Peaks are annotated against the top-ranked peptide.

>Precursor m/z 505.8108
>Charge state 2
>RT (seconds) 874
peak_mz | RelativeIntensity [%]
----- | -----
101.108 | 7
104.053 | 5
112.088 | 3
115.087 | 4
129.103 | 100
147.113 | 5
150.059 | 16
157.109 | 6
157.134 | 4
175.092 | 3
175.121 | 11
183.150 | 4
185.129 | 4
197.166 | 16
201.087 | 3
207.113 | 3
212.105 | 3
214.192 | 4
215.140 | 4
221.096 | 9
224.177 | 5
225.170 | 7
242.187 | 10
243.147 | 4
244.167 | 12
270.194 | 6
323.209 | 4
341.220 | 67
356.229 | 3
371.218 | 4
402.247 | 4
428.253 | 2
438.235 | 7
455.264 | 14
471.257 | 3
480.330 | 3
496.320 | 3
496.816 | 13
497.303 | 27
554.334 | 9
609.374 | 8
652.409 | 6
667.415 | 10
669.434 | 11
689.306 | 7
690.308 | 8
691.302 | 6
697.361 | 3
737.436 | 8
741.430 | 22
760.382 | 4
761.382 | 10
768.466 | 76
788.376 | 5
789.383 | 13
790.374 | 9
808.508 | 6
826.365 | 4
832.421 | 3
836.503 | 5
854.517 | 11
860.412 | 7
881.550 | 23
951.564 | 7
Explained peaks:
175.121 → y1 +R
402.247 → y3 +QV
741.430 → y6 +PLE
371.218 → y6 2+
854.517 → y7 +I
270.194 → b2 +RI
480.330 → b4 +PL
609.374 → b5 +E
737.436 → b6 +Q
836.503 → b7 +V
157.109 → y1-H2O
808.508 → a7
497.303 → precursor-NH3 2+
112.088 → imm. R-NH3
Candidates, best first:
#1 RIPLEQVR - 99%
Modifications: none | Calculated mass: 1009.6033 Da | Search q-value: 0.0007 | Protein match: Stage II sporulation protein D (SAMN02745219_01014, A0A1M6DV76) | Residues: 195-202 | Neutral mass: 1009.607 Da

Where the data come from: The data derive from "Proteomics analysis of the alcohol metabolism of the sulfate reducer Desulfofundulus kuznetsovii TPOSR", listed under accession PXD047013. The sample was obtained from Desulfofundulus sp. TPOSR. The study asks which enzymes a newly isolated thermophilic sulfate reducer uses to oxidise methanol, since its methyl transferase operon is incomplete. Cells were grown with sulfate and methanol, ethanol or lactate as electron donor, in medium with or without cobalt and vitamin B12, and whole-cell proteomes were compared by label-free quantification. Sample conditions: strain: TPOSR (DSM 110707); genome: GCF_011393055.1; material: cells; treatment: methanol (20 mM) as electron donor; time: mid-exponential phase. Protease used: trypsin. Instrument and fragmentation method: Orbitrap Exploris 480, HCD.